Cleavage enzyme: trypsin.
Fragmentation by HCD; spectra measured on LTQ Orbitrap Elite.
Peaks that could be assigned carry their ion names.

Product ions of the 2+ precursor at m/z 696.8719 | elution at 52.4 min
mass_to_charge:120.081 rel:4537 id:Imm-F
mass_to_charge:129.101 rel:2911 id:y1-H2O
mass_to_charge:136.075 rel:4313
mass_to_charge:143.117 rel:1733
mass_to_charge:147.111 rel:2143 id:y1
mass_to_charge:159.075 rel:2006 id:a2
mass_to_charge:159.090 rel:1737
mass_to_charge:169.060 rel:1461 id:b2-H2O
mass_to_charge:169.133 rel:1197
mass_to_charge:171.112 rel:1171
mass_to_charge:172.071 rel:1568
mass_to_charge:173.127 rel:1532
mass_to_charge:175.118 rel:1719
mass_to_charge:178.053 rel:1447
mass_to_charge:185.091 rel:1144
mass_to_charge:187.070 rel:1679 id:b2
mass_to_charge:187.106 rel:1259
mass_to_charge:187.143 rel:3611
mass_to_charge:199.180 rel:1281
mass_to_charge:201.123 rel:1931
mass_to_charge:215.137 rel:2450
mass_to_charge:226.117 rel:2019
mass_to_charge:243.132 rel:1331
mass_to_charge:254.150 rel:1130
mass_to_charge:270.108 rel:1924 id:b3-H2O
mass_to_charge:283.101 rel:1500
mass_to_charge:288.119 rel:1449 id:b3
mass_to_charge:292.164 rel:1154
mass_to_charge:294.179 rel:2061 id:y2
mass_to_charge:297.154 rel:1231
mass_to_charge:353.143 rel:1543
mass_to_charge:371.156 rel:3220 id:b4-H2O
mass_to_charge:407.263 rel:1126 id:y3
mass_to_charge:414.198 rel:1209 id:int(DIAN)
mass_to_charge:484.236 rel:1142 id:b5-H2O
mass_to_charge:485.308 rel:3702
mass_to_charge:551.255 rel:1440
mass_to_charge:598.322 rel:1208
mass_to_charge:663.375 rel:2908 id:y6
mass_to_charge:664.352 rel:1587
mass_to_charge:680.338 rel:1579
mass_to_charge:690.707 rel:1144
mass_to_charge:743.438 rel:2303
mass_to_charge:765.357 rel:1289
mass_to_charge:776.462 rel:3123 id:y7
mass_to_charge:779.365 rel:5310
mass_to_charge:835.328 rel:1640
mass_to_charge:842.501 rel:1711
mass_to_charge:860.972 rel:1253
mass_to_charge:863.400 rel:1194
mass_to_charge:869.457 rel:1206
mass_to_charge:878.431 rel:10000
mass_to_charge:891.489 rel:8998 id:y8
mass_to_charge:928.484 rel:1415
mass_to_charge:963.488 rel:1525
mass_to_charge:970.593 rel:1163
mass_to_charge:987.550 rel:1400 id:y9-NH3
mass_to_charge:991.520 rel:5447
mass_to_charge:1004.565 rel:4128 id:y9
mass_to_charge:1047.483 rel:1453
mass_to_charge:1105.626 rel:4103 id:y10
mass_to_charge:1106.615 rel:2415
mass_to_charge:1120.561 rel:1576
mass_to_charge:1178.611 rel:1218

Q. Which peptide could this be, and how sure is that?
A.
* DATTLDIANAIFK (confident, 99%)